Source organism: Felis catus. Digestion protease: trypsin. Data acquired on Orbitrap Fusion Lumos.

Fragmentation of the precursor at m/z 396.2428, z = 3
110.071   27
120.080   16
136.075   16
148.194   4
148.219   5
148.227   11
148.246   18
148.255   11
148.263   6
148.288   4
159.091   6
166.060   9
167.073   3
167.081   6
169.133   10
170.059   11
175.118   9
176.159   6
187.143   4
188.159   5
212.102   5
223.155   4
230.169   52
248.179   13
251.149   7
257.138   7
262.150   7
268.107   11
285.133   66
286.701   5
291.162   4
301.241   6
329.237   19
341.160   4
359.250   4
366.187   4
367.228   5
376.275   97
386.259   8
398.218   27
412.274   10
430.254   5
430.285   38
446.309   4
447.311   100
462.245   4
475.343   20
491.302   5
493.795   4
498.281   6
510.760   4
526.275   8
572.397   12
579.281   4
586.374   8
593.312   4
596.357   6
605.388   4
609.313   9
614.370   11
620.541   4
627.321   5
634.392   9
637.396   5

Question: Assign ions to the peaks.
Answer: y1 376.275, y2 447.311, b2 285.133, b3 398.218, b4 526.275, b5 627.321, y1-NH3 359.250, y2-NH3 430.285, b5-H2O 609.313, a2 257.138, a4 498.281, int HI-CO 223.155, int HI 251.149, Imm-H 110.071, Imm-F 120.080, tag ion 230.169

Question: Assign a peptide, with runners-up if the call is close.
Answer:
1. FHIQTIAK[TMT6plex] (prob. 99%)

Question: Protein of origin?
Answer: Acyl-coenzyme A oxidase (ACOX2, A0ABI7YSE2), residues 85 to 92.

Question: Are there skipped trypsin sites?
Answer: Zero.

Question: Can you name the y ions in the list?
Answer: y1 and y2.

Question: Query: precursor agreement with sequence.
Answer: Against the calculated m/z of 396.2430, the error is -0.6 ppm.